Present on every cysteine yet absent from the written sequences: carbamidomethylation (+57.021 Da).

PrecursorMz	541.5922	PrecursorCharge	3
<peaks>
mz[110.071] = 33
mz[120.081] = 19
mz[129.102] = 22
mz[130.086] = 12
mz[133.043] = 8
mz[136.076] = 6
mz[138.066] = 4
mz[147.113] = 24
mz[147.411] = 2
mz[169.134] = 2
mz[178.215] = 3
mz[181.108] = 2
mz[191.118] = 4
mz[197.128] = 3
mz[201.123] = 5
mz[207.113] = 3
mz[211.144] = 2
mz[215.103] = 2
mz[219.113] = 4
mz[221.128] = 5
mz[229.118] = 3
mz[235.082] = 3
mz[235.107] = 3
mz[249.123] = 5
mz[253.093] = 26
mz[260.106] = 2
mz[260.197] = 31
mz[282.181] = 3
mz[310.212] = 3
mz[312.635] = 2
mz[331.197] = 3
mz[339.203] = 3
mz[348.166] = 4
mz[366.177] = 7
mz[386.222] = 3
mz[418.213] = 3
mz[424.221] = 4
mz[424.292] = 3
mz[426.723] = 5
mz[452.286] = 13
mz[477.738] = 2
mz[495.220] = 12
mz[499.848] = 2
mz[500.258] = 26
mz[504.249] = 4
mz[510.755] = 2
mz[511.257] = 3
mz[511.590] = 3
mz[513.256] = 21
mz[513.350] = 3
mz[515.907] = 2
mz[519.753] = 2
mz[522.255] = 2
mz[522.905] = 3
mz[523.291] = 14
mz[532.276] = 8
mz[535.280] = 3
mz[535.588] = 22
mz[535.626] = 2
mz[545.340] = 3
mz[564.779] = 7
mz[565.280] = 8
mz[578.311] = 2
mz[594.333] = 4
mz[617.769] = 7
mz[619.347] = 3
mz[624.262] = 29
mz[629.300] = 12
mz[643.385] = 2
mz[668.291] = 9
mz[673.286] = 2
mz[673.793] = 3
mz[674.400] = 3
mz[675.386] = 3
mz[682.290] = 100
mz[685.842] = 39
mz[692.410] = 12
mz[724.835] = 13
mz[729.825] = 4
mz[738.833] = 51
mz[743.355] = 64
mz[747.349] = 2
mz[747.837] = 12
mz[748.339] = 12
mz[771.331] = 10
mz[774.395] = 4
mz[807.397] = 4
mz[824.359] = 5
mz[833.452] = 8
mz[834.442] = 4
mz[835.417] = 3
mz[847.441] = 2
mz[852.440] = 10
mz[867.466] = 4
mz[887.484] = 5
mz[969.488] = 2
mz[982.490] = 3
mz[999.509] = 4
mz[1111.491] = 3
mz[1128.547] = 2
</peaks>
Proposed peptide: HDIEEFCFREIK
Confidence: 0.99
Modified residues: only the fixed ones | Calculated monoisotopic mass: 1621.7559 Da | Intensity explained: 71% | Measured neutral mass: 1621.755 Da | Stretches of unproven order: none
Peaks accounted for: 110.071 -> Imm-H, 120.081 -> Imm-F, 129.102 -> y1-H2O, 130.086 -> y1-NH3, 133.043 -> Imm-C(cam), 147.113 -> y1, 201.123 -> DI-CO internal, 229.118 -> DI internal, 235.082 -> b2-H2O, 253.093 -> b2, 260.197 -> y2, 312.635 -> b5++, 348.166 -> b3-H2O, 366.177 -> b3, 418.213 -> y6-NH3++, 426.723 -> y6++, 495.220 -> b4, 500.258 -> y7++, 535.588 -> p-H2O+++, 545.340 -> y4, 564.779 -> y8++, 565.280 -> y8++ isotope, 617.769 -> b9++, 624.262 -> b5, 629.300 -> y9++, 673.286 -> b10-H2O++, 673.793 -> b10-H2O++ isotope, 674.400 -> y5-H2O, 675.386 -> y5-NH3, 682.290 -> b10++, 685.842 -> y10++, 692.410 -> y5, 729.825 -> b11-H2O++, 738.833 -> b11++, 743.355 -> y11++, 771.331 -> b6, 835.417 -> y6-NH3, 852.440 -> y6, 982.490 -> y7-NH3, 999.509 -> y7, 1128.547 -> y8

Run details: Recorded for this sample: run type: standard. Which fragmentation method? HCD. Material: synthetic peptides.